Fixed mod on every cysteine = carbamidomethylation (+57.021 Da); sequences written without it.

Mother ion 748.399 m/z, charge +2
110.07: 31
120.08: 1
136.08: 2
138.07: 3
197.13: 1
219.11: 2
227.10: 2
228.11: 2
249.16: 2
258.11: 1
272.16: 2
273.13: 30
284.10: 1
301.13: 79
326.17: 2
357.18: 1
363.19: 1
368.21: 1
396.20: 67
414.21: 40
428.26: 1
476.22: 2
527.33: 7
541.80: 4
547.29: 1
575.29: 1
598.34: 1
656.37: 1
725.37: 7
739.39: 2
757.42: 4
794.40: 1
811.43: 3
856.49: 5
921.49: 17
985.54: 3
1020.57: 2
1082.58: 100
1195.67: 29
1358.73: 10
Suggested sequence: HYIPEVTEVRPVG
Estimated confidence: 99%
Elemental formula: C68H106N18O20
Monoisotopic mass: 1494.7831 Da
Bond coverage: 10 of 12
Source protein: Nitrogen-fixing NifU domain protein (Pden_0531, A1AZE9)
Protein positions: 172-184
Species: Paracoccus denitrificans
Neutral mass: 1494.783 Da
Residues whose order the peaks leave open: P11-G13
Assignments:
110.07: 31 = imm. H
120.08: 1 = none
136.08: 2 = imm. Y
138.07: 3 = none
197.13: 1 = internal-PV
219.11: 2 = none
227.10: 2 = internal-PE
228.11: 2 = none
249.16: 2 = none
258.11: 1 = none
272.16: 2 = y3
273.13: 30 = a2
284.10: 1 = none
301.13: 79 = b2
326.17: 2 = internal-PEV
357.18: 1 = none
363.19: 1 = none
368.21: 1 = none
396.20: 67 = b3-18
414.21: 40 = b3
428.26: 1 = y4
476.22: 2 = none
527.33: 7 = y5
541.80: 4 = y10^2
547.29: 1 = none
575.29: 1 = none
598.34: 1 = y11^2
656.37: 1 = y6
725.37: 7 = none
739.39: 2 = none
757.42: 4 = y7
794.40: 1 = none
811.43: 3 = none
856.49: 5 = y8
921.49: 17 = none
985.54: 3 = y9
1020.57: 2 = none
1082.58: 100 = y10
1195.67: 29 = y11
1358.73: 10 = y12
Looks chimeric with: FAAGEVPVPGPQNGR, charge 2, m/z 748.38; its peaks: 219.11 (b2); 476.22 (b5); 575.29 (b6); 725.37 (y7); 921.49 (y9)

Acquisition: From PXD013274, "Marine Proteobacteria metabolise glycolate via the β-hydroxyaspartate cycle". The sample derives from Paracoccus denitrificans PD1222. The study asks how marine Proteobacteria assimilate glyoxylate derived from glycolate, and proposes the β-hydroxyaspartate cycle. The proteome of Paracoccus denitrificans grown on glycolate was compared with growth on succinate, with four replicate cultures per carbon source. The sample: strain: PD1222; material: cells; time: mid-exponential phase; extract: SDS lysate, tryptic peptides (SP3). Enzymatic digestion was performed using trypsin. The measurements were made on Q Exactive.